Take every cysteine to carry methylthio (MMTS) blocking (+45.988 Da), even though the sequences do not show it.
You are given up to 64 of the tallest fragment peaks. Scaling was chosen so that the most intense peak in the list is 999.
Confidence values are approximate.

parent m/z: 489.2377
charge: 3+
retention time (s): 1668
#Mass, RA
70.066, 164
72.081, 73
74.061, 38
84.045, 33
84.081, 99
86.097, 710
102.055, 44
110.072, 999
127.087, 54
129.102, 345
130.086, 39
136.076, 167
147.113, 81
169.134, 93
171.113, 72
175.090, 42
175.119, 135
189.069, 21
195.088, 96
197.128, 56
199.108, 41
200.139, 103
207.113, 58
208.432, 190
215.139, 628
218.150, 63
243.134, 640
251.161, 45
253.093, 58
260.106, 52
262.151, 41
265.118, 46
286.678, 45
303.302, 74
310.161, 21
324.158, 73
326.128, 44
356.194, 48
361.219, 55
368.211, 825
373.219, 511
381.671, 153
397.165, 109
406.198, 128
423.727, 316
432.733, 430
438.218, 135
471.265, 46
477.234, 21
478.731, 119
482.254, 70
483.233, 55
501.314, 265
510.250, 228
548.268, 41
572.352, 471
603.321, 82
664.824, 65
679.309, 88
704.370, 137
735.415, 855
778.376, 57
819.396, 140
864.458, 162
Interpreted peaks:
- y1 +R, 175.119
- y2 +S, 262.151
- y3 +V, 361.219
- y5 +NQ, 603.321
- y6 +T, 704.370
- y7 +D, 819.396
- y8++ +H, 478.731
- y12++, 664.824
- b2 +HG, 195.088
- b3 +M, 326.128
- b4 +A, 397.165
- b5 +L, 510.250
- b6++ +H, 324.158
- b7++ +D, 381.671
- y4-H2O, 471.265
- a5, 482.254
- p-H2O+++, 483.233
- GMA internal, 260.106
- imm(V), 72.081
- imm(T), 74.061
- imm(Q-NH3), 84.045
- imm(L/I), 86.097
- imm(H), 110.072
Proposed sequence: HGMALHDTNQVSR
Confidence: 99%
Runners-up: none close
Molecular formula: C59H96N22O20S
Calculated monoisotopic mass: 1464.6892 Da
Precursor error: +1.4 ppm
Explained intensity: 32%
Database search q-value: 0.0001

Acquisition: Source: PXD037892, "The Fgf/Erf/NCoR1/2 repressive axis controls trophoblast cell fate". The sample under study is from Mus musculus. The sample: strain: TSGFP trophoblast stem cell line; material: trophoblast stem cells; genotype: Tbl1x-3xFlag overexpression; treatment: PD0325901; dose: 3 µM; extract: anti-FLAG co-immunoprecipitation of nuclear extract, on-bead digest; method: Q Exactive HF. The digesting enzyme was trypsin. Fragmentation type: HCD.